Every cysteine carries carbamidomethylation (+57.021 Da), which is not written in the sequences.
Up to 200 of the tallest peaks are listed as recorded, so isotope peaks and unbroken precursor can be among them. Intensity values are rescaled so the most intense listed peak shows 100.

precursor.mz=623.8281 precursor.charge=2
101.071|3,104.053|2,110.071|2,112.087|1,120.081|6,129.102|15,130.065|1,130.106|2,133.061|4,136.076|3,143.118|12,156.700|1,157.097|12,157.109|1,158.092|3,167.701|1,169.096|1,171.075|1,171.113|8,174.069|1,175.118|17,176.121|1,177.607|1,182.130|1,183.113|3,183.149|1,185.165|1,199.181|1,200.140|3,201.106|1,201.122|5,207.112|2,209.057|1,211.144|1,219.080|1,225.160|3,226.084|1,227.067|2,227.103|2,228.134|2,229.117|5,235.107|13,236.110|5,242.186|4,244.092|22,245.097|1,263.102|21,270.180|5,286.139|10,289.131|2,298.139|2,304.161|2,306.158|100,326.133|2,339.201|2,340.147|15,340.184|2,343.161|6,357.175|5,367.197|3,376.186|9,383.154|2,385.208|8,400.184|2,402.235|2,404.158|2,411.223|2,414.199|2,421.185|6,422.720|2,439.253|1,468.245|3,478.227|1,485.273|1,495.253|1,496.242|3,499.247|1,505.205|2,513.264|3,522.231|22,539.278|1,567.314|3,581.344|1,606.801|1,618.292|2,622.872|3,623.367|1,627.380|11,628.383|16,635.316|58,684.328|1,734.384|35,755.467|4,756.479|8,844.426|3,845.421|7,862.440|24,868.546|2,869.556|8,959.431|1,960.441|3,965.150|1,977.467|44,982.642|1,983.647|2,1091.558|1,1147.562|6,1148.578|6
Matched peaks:
  175.12 y(1) +R
  306.16 y(2) +M
  421.19 y(3) +D
  522.23 y(4) +T
  635.32 y(5) +L
  734.38 y(6) +V
  862.44 y(7) +Q
  977.47 y(8) +D
  157.10 b(2) +VG
  270.18 b(3) +I
  385.21 b(4) +D
  513.26 b(5) +Q
  157.11 y(1)-H2O
  158.09 y(1)-NH3
  289.13 y(2)-NH3
  404.16 y(3)-NH3
  505.21 y(4)-NH3
  618.29 y(5)-NH3
  844.43 y(7)-H2O
  845.42 y(7)-NH3
  422.72 y(7)-H2O^2+
  960.44 y(8)-NH3
  367.20 b(4)-H2O
  495.25 b(5)-H2O
  496.24 b(5)-NH3
  129.10 a(2)
  242.19 a(3)
  485.27 a(5)
  143.12 GI-CO internal
  171.11 GI internal
  200.14 QV-CO internal
  201.12 ID-CO internal
  228.13 QV internal
  229.12 ID internal
  244.09 DQ internal
  286.14 GID internal
  343.16 DQV internal
  357.18 IDQ internal
  414.20 GIDQ internal
  101.07 imm. Q
  104.05 imm. M
  112.09 imm. R-NH3
  130.11 a(2) 13C
  176.12 y(1) 13C
  245.10 DQ internal 13C
Best hit: VGIDQVLTDMR [99%]
PTMs: none; Formula: C52H91N15O18S; Calculated mass: 1245.6387 Da; Cleavages seen: 9 of 10; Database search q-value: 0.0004; Observed mass: 1245.642 Da; Order taken from the database: V1-G2

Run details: The peptides result from digestion with trypsin. The spectra were recorded on Q Exactive. Note that fragments of known charge are reported as if singly charged.